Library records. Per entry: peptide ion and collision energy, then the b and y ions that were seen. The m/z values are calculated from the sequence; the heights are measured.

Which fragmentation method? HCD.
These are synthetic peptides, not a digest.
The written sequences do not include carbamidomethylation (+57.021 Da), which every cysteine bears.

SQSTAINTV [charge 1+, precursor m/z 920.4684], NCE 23
* 216.098 : 8.0 b2
* 333.177 : 8.0 y3
* 404.178 : 4.0 b4
* 446.261 : 16.0 y4
* 475.215 : 51.0 b5
* 517.298 : 12.0 y5
* 588.299 : 100.0 b6
* 618.346 : 10.0 y6
* 702.342 : 33.0 b7
* 705.378 : 17.0 y7
* 803.389 : 61.0 b8

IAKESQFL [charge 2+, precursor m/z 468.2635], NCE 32
* 132.102 : 100.0 y1
* 185.128 : 35.0 b2
* 279.170 : 73.0 y2
* 329.182 : 28.0 b6^2
* 442.266 : 23.0 b4
* 529.298 : 16.0 b5
* 657.357 : 78.0 b6
* 751.398 : 69.0 y6
* 804.425 : 31.0 b7
* 822.436 : 82.0 y7

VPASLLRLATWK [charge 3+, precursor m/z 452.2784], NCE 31
* 147.113 : 19.7 y1
* 197.128 : 4.9 b2
* 333.192 : 11.5 y2
* 434.240 : 4.9 y3
* 444.277 : 3.3 y7^2
* 500.819 : 4.9 y8^2
* 505.277 : 1.6 y4
* 544.335 : 54.1 y9^2
* 579.853 : 100.0 y10^2
* 618.361 : 1.6 y5
* 628.380 : 80.3 y11^2
* 774.462 : 1.6 y6
* 887.546 : 3.3 y7
* 1087.662 : 4.9 y9
* 1158.699 : 3.3 y10

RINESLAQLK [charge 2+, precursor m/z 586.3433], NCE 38
* 147.113 : 59.0 y1
* 260.197 : 39.0 y2
* 270.192 : 3.0 b2
* 300.659 : 7.0 b5^2
* 357.201 : 5.0 b6^2
* 384.235 : 4.0 b3
* 388.255 : 4.0 y3
* 392.719 : 6.0 b7^2
* 459.293 : 7.0 y4
* 513.278 : 21.0 b4
* 600.310 : 50.0 b5
* 659.409 : 2.0 y6
* 713.394 : 79.0 b6
* 784.431 : 100.0 b7
* 902.494 : 1.0 y8
* 912.490 : 87.0 b8
* 1025.574 : 10.0 b9

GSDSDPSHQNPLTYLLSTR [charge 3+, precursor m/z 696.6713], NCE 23
* 145.061 : 4.0 b2
* 175.119 : 2.0 y1
* 260.088 : 4.0 b3
* 276.167 : 6.0 y2
* 295.187 : 3.0 y5^2
* 347.120 : 6.0 b4
* 363.199 : 33.0 y3
* 376.719 : 4.0 y6^2
* 427.243 : 6.0 y7^2
* 462.147 : 12.0 b5
* 476.283 : 48.0 y4
* 513.200 : 13.0 b10^2
* 532.311 : 19.0 y9^2
* 561.726 : 29.0 b11^2
* 589.367 : 27.0 y5
* 618.268 : 63.0 b12^2
* 668.792 : 42.0 b13^2
* 721.891 : 2.0 y12^2
* 750.323 : 13.0 b14^2
* 752.430 : 47.0 y6
* 806.866 : 21.0 b15^2
* 813.934 : 36.0 y14^2
* 853.478 : 100.0 y7
* 863.408 : 14.0 b16^2
* 871.447 : 10.0 y15^2
* 906.924 : 3.0 b17^2
* 914.963 : 14.0 y16^2
* 966.562 : 5.0 y8
* 972.477 : 14.0 y17^2
* 1025.392 : 18.0 b10
* 1063.615 : 7.0 y9
* 1235.529 : 4.0 b12

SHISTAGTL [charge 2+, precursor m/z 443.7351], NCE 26
* 132.102 : 100.0 y1
* 225.098 : 65.0 b2
* 233.150 : 34.0 y2
* 299.153 : 3.0 b6^2
* 327.664 : 4.0 b7^2
* 338.182 : 42.0 b3
* 378.188 : 12.0 b8^2
* 425.214 : 13.0 b4
* 526.262 : 11.0 b5
* 597.299 : 29.0 b6
* 654.321 : 66.0 b7
* 755.368 : 48.0 b8

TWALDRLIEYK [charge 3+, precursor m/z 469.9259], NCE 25
* 147.113 : 2.0 y1
* 288.134 : 13.0 b2
* 310.176 : 9.0 y2
* 411.248 : 1.0 y6^2
* 468.761 : 2.0 y7^2
* 525.303 : 8.0 y8^2
* 560.822 : 100.0 y9^2
* 653.861 : 15.0 y10^2

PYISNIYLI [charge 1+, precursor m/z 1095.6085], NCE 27
* 261.123 : 45.0 b2
* 374.207 : 59.0 b3
* 461.239 : 20.0 b4
* 575.282 : 62.0 b5
* 688.366 : 100.0 b6
* 851.430 : 51.0 b7
* 964.514 : 28.0 b8

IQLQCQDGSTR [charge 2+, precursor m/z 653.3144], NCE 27
* 175.119 : 3.0 y1
* 242.150 : 93.0 b2
* 276.167 : 3.0 y2
* 355.234 : 18.0 b3
* 363.199 : 3.0 y3
* 412.172 : 2.0 y7^2
* 420.220 : 15.0 y4
* 476.201 : 5.0 y8^2
* 483.293 : 5.0 b4
* 532.743 : 19.0 y9^2
* 535.247 : 10.0 y5
* 596.772 : 14.0 y10^2
* 643.323 : 2.0 b5
* 663.306 : 13.0 y6
* 823.336 : 48.0 y7
* 886.409 : 1.0 b7
* 951.395 : 43.0 y8
* 1030.462 : 1.0 b9
* 1064.479 : 100.0 y9
* 1192.537 : 2.0 y10

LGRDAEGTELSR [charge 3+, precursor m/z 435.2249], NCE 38
* 171.113 : 2.0 b2
* 175.119 : 51.0 y1
* 188.121 : 2.0 y3^2
* 221.624 : 3.0 b4^2
* 262.151 : 66.0 y2
* 321.664 : 2.0 b6^2
* 327.214 : 8.0 b3
* 375.235 : 100.0 y3
* 442.241 : 35.0 b4
* 504.278 : 76.0 y4
* 513.278 : 31.0 b5
* 565.278 : 1.0 b11^2
* 595.792 : 19.0 y11^2
* 605.325 : 16.0 y5
* 642.321 : 32.0 b6
* 662.347 : 35.0 y6
* 699.342 : 31.0 b7
* 791.389 : 3.0 y7
* 800.390 : 4.0 b8
* 862.427 : 2.0 y8
* 929.432 : 4.0 b9
* 977.453 : 2.0 y9